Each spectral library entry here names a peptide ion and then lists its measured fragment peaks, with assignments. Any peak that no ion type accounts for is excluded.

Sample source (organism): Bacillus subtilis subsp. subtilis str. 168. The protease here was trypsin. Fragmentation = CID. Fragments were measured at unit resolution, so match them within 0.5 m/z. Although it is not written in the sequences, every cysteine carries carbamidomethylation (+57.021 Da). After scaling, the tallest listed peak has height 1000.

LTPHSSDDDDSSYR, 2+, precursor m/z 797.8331
512.36 = 69 "y4"; 627.41 = 45 "y5"; 642.48 = 51 "y11^2"; 682.00 = 248 "y12-H2O^2"
691.02 = 1000 "y12^2"; 742.40 = 28 "y6"; 789.02 = 271 "parent-H2O^2"; 835.46 = 15 "b8-H2O"
857.49 = 34 "y7"; 858.46 = 12 "y7 M+1"; 950.52 = 23 "b9-H2O"; 1059.54 = 34 "y9"
1060.53 = 20 "y9 M+1"; 1065.50 = 15 "b10-H2O"; 1066.40 = 13 "b10-H2O M+1"; 1146.55 = 103 "y10"
1147.61 = 39 "y10 M+1"; 1283.65 = 45 "y11"; 1284.70 = 29 "y11 M+1"; 1380.67 = 26 "y12"
1381.75 = 10 "y12 M+1"
How sure: high